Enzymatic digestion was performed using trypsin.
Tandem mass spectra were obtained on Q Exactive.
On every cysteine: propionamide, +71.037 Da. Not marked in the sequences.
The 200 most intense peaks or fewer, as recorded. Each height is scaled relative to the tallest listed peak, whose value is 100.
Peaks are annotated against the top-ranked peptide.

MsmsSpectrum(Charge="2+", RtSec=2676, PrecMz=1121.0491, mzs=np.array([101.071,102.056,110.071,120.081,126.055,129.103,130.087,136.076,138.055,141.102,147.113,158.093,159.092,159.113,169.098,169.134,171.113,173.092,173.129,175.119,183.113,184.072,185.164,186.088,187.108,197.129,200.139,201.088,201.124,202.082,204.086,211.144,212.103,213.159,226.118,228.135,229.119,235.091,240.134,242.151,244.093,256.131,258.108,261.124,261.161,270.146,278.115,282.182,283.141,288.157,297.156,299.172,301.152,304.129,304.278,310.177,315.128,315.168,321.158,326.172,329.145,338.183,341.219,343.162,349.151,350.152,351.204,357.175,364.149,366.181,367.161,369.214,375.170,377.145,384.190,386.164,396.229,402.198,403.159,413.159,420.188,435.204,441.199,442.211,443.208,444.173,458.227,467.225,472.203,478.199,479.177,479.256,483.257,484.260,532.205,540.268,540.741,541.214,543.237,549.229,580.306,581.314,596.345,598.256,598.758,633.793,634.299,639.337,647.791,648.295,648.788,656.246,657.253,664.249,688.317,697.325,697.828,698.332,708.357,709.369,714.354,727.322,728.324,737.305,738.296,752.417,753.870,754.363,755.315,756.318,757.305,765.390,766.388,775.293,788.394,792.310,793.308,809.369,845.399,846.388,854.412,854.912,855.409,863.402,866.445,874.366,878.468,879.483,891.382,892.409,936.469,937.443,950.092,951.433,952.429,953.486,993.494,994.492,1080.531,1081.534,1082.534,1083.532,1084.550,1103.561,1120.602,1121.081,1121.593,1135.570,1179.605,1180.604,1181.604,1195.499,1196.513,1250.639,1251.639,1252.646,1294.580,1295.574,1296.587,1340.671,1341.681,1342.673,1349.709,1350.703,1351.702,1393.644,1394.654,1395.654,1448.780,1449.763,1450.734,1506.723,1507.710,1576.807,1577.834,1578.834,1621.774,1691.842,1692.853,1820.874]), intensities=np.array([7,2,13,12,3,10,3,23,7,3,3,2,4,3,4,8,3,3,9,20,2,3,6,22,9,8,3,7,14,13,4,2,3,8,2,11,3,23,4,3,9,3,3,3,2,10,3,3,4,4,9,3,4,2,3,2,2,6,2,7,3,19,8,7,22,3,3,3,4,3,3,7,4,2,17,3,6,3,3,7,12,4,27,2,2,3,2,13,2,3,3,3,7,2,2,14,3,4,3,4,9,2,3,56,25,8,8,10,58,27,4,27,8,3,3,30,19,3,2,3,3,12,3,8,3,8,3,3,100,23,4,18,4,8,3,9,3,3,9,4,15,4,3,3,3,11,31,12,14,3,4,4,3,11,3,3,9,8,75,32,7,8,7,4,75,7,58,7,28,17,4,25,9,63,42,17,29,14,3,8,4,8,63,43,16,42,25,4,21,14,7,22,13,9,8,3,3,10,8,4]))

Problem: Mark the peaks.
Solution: 235.091 (y(2)), 435.204 (y(4)), 413.159 (b(4)), 541.214 (b(5)), 656.246 (b(6)), 755.315 (b(7)), 951.433 (b(9)), 540.741 (b(10)^2+), 1195.499 (b(11)), 598.256 (b(11)^2+), 1294.580 (b(12)), 647.791 (b(12)^2+), 1393.644 (b(13)), 697.325 (b(13)^2+), 1506.723 (b(14)), 753.870 (b(14)^2+), 854.412 (b(16)^2+), 737.305 (b(7)-H2O), 738.296 (b(7)-NH3), 688.317 (b(13)-H2O^2+), 845.399 (b(16)-H2O^2+), 727.322 (a(7)), 270.146 (int. SVT-H2O), 283.141 (int. NSV-H2O), 288.157 (int. SVT), 297.156 (int. INS-H2O), 301.152 (int. NSV), 315.168 (int. INS), 326.172 (int. PVE), 343.162 (int. QDV), 402.198 (int. NSVT), 441.199 (int. PVED), 540.268 (int. PVEDV), 639.337 (int. PVEDVV), 101.071 (Imm-Q), 102.056 (Imm-E), 110.071 (Imm-H), 598.758 (b(11)^2+ 13C), 648.295 (b(12)^2+ 13C), 657.253 (b(6) 13C), 697.828 (b(13)^2+ 13C), 698.332 (b(13)^2+ 13C2), 728.324 (a(7) 13C), 756.318 (b(7) 13C), 854.912 (b(16)^2+ 13C), 855.409 (b(16)^2+ 13C2), 952.429 (b(9) 13C), 1295.574 (b(12) 13C), 1296.587 (b(12) 13C2), 1394.654 (b(13) 13C), 1395.654 (b(13) 13C2)

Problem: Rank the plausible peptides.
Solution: SGMHQDVPVEDVVINSVTVSE
Reliability: 90%
Probably co-isolated: ANYAEDQVVAVSDLGQIEYR/2 at m/z 1120.55, with 175.119 (y(1)), 186.088 (b(2)), 338.183 (y(2)), 349.151 (b(3)), 420.188 (b(4)), 467.225 (y(3)), 549.229 (b(5)), 580.306 (y(4)), 765.390 (y(6)), 878.468 (y(7)), 891.382 (b(8)), 993.494 (y(8)), 1080.531 (y(9)), 1179.605 (y(10)), 1250.639 (y(11)), 1349.709 (y(12)), 1448.780 (y(13))